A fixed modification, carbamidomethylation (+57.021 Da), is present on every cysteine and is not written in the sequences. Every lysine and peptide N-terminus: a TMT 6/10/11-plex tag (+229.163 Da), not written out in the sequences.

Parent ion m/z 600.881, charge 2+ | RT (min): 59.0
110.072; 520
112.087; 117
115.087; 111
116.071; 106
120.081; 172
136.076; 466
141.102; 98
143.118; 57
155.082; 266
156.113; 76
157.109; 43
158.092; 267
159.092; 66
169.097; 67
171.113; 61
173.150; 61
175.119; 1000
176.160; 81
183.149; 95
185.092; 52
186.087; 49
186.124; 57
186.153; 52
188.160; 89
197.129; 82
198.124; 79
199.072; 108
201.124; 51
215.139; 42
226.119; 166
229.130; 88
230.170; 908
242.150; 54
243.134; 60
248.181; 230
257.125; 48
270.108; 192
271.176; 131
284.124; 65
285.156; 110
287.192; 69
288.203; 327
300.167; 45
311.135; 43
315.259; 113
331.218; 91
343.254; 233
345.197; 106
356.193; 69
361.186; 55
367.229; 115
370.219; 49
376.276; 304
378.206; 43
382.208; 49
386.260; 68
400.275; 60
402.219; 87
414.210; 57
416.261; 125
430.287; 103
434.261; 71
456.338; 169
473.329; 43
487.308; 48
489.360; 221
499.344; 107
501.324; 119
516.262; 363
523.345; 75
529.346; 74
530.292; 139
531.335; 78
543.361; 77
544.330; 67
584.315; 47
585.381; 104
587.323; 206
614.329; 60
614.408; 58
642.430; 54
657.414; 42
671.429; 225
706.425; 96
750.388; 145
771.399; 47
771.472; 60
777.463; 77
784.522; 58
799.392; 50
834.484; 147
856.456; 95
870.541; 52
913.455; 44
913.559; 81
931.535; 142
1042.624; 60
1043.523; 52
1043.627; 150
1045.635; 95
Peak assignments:
| m/z | ion |
|---|---|
| 175.12 | y1 +R |
| 288.20 | y2 +L |
| 771.47 | y7 |
| 870.54 | y8 +V |
| 331.22 | b1 +T |
| 430.29 | b2 +V |
| 501.32 | b3 +A |
| 614.41 | b4 +L |
| 671.43 | b5 +G |
| 913.56 | b7 +LE |
| 157.11 | y1-H2O |
| 158.09 | y1-NH3 |
| 271.18 | y2-NH3 |
| 473.33 | a3 |
| 242.15 | int ALG |
| 112.09 | immonium R-NH3 |
| 230.17 | tag ion |
Proposed sequence: TVALGLELR
Match probability: 99%
Other contenders: none in contention
Share of listed intensity explained: 29%
Bond coverage: 7 of 8
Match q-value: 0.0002
From protein: ORF 3 (Synpcc7942_1429, Q57311)
Protein positions: 2-10
Organism: Synechococcus elongatus
Measured neutral mass: 1199.747 Da
Residues whose order the peaks leave open: L6-E7
Probable second peptide in the scan: DLEYYLR, charge 2, m/z 600.83; its peaks: b3 587.32, y4 614.33, b4 750.39, y6 856.46, b5 913.46

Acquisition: Derived from Synechococcus elongatus PCC 7942 = FACHB-805. Experimental condition: strain: PCC 7942. Digestion: trypsin. The peptides were measured on Q Exactive HF.